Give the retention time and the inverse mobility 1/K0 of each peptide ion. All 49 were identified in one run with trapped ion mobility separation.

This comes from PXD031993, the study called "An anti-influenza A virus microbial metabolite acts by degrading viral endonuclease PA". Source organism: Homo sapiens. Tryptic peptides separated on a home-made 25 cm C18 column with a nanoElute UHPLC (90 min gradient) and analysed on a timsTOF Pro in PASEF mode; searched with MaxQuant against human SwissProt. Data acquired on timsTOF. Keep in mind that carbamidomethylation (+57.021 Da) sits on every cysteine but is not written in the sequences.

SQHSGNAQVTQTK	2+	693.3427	6.1	0.966
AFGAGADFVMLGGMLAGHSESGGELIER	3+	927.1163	80.6	1.058
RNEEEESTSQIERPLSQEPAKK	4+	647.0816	14.7	0.927
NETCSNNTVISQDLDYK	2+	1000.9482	35.8	1.157
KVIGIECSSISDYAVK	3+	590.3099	40.4	0.865
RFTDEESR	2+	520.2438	7.1	0.877
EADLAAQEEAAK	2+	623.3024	13.3	0.945
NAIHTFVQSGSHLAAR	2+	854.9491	26.9	1.180
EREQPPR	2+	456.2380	6.3	0.794
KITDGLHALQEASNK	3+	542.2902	28.6	0.842
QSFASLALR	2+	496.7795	43.3	0.863
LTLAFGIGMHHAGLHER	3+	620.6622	40.6	0.912
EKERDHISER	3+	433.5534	3.9	0.762
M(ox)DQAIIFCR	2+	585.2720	36.3	0.910
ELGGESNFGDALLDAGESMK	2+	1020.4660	68.8	1.202
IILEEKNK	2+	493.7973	47.5	0.832
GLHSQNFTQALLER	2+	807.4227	42.5	1.090
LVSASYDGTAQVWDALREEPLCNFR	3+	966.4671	77.2	1.033
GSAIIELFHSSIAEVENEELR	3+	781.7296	82.1	0.949
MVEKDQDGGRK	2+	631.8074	1.2	0.917
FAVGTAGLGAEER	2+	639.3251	35.6	0.964
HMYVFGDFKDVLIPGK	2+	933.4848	65.4	1.241
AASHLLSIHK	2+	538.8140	12.1	0.901
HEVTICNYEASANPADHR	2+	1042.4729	21.0	1.176
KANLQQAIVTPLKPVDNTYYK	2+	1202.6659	43.4	1.319
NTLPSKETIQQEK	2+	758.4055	11.8	1.025
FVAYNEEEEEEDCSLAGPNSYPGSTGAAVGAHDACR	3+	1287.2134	42.7	1.124
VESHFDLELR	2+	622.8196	38.4	0.958
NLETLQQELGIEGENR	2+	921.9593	58.4	1.142
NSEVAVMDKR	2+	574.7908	10.3	0.925
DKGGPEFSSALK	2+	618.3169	22.7	0.944
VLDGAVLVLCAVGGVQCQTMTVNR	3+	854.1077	82.0	0.975
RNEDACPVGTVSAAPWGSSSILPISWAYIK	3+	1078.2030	83.3	1.077
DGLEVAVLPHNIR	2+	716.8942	49.7	1.057
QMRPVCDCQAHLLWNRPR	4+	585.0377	28.6	0.862
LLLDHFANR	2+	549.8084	33.4	0.915
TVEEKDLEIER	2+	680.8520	20.0	0.989
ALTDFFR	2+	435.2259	56.0	0.784
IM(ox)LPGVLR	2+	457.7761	50.7	0.800
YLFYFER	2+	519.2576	59.2	0.869
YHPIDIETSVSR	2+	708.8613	29.9	0.984
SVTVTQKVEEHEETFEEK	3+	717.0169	22.4	0.969
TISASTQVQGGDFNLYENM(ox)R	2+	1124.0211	44.5	1.222
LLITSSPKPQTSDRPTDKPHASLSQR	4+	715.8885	18.2	0.992
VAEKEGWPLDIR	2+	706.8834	43.9	1.022
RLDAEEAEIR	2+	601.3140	16.0	0.945
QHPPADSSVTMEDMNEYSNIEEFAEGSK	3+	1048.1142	58.8	1.064
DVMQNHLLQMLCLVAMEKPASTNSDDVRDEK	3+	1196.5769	79.6	1.172
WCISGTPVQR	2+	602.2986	35.3	0.903